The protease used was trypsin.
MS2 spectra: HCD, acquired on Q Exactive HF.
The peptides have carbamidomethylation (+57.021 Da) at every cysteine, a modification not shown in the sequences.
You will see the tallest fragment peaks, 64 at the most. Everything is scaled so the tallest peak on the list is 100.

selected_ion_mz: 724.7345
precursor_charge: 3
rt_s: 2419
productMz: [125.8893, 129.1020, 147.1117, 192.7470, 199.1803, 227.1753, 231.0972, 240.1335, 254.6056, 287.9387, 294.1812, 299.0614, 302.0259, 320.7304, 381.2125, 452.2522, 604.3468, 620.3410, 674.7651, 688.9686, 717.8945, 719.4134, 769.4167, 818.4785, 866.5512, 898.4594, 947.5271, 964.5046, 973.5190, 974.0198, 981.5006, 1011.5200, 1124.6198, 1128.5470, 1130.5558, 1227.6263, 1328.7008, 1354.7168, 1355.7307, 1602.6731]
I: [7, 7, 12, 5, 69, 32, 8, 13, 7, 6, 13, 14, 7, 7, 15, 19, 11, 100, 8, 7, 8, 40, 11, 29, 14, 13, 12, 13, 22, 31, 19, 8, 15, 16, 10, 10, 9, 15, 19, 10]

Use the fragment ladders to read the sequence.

The precursor's neutral mass is 2171.182 Da, given m/z 724.7345 and charge 3+.

y ladder (C-terminus first), start = water + proton (19.018):
y1 147.1117: +128.0939 = K
y2 294.1812: +147.0695 = F
y3 381.2125: +87.0313 = S
y4 452.2522: +71.0397 = A
y6 620.3410: +168.0888 = a gap consistent with A + P
y7 719.4134: +99.0724 = V
y8 818.4785: +99.0651 = V
y9 947.5271: +129.0486 = E
Subtract the last y ion from the whole peptide (MH+): 1224.66 = a stretch of undetermined residues

b ladder as read from the N-terminus, with a proton (1.007) as the base:
b2 227.1753: +226.1680 = a gap consistent with L/I + L/I
b? 866.5512: +639.3759 = a stretch of undetermined residues
b? 1124.6198: +258.0686 = a gap consistent with E + E
b? 1354.7168: +230.0970 = a gap consistent with E + T, or M + V

From b 1124.6198, y 947.5271 and the neutral mass: 101.05 = T

Result: [226.1680 Da][639.3759 Da][258.0686 Da]TEVV[168.0888 Da]ASFK, incomplete where a mass is shown.

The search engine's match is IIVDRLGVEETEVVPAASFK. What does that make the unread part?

226.1680 Da is II, whose residues add up to 226.168.
639.3759 Da is VDRLGV, whose residues add up to 639.370.
258.0686 Da is EE, whose residues add up to 258.085.
168.0888 Da is PA, whose residues add up to 168.090.
The whole peptide comes to 2171.184 Da, against 2171.182 measured.

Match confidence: 0.99
Annotation:
y1-H2O 129.1020
y1 147.1117
a2 199.1803
b2 227.1753
int. ET 231.0972
int. PAA 240.1335
y2 294.1812
y3 381.2125
y4 452.2522
b11-H2O++ 604.3468
y6 620.3410
y7 719.4134
y8 818.4785
b8 866.5512
y9 947.5271
y18-H2O++ 964.5046
y18++ 973.5190
y18++ 13C 974.0198
b10 1124.6198
b12 1354.7168
b12 13C 1355.7307